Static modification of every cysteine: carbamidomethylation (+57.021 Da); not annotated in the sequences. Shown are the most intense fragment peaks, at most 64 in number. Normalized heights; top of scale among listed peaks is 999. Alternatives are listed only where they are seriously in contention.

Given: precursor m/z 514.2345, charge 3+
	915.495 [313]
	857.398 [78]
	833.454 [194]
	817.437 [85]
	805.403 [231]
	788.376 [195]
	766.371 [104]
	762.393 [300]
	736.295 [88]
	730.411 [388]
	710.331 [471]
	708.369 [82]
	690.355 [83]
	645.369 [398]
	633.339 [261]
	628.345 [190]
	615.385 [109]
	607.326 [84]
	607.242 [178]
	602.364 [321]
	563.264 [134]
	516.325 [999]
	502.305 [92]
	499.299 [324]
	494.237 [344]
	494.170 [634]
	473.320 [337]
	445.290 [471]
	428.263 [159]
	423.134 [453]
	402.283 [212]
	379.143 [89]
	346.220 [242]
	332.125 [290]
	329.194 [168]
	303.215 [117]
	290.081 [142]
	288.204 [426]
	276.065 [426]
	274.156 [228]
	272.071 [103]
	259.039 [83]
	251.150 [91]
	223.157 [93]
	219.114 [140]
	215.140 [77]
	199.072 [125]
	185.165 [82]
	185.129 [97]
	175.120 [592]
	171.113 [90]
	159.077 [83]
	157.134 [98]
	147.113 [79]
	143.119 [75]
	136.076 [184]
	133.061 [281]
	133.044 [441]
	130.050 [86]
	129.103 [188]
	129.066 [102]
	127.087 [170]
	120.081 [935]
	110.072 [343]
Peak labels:
175.120 → y1+
346.220 → y2+
445.290 → y3+
516.325 → y4+
645.369 → y5+
805.403 → y6+
276.065 → b2+
423.134 → b3+
494.170 → b4+
736.295 → b6+
329.194 → y2-NH3+
428.263 → y3-NH3+
499.299 → y4-NH3+
628.345 → y5-NH3+
788.376 → y6-NH3+
143.119 → int AV-CO
157.134 → int AL-CO
171.113 → int AV
185.129 → int AL
219.114 → int FA
272.071 → int EC-H2O
290.081 → int EC
379.143 → int CFA
120.081 → F immonium
133.044 → C(cam) immonium
First choice: DCFALECEAVK[Carbamyl]R 90%
Modifications: carbamylation on K11
Chemical formula: C63H101N19O22S2
Bond coverage: 9 of 11
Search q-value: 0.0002
Neutral mass: 1539.682 Da

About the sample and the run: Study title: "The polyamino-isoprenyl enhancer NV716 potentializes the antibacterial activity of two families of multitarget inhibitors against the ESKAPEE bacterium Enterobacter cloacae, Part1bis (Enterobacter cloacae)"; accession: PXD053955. Taxon: Enterobacter cloacae. The sample: strain: ATCC 23355; material: cell lysate; extract: streptavidin enrichment of click-labelled proteins. Protease used: trypsin. The measurements were made on Q Exactive Plus. Where isotope peaks gave a fragment's charge, it was converted to its singly charged m/z.